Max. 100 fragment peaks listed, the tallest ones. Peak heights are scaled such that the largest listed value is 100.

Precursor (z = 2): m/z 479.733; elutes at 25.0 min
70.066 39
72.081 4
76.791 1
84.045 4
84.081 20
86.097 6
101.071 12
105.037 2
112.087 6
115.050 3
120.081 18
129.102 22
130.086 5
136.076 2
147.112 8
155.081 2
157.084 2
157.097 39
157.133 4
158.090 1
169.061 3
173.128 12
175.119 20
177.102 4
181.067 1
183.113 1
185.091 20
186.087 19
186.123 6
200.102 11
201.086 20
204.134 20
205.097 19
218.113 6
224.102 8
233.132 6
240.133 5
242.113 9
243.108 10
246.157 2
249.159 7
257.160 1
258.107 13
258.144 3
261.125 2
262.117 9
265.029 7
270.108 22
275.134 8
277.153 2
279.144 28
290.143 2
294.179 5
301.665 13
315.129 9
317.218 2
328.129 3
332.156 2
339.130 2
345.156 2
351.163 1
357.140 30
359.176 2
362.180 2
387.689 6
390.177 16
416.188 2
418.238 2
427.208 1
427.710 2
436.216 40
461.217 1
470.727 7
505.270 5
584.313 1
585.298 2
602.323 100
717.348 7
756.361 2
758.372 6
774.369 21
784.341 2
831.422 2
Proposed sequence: SPGDPSKDR [99%]
PTMs: none | Explained intensity: 54% | Backbone bonds with an ion: 8 of 8 | From protein: Tubulin polymerization-promoting protein (TPPP, F6YD17) | Location: 18-26 | Organism: Macaca mulatta | Residues the ladder does not order: none
Assignments: 70.066 [imm(P)] | 84.081 [imm(K-NH3)] | 112.087 [imm(R-NH3)] | 155.081 [internal-PG] | 157.097 [a2+] | 158.090 [y1-NH3+] | 175.119 [y1+] | 185.091 [b2+] | 224.102 [b3-H2O+] | 242.113 [b3+] | 270.108 [internal-PGD] | 290.143 [y2+] | 301.665 [y5++] | 339.130 [b4-H2O+] | 357.140 [b4+] | 359.176 [y6++] | 387.689 [y7++] | 418.238 [y3+] | 427.208 [y8-H2O++] | 436.216 [y8++] | 470.727 [prec-H2O++] | 505.270 [y4+] | 584.313 [y5-H2O+] | 585.298 [y5-NH3+] | 602.323 [y5+] | 717.348 [y6+] | 756.361 [y7-H2O+] | 774.369 [y7+] | 784.341 [b8+]

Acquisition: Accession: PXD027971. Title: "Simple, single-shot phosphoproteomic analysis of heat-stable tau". The study's record names Macaca mulatta and Rattus norvegicus. The peptides result from digestion with trypsin. The data come from Q Exactive.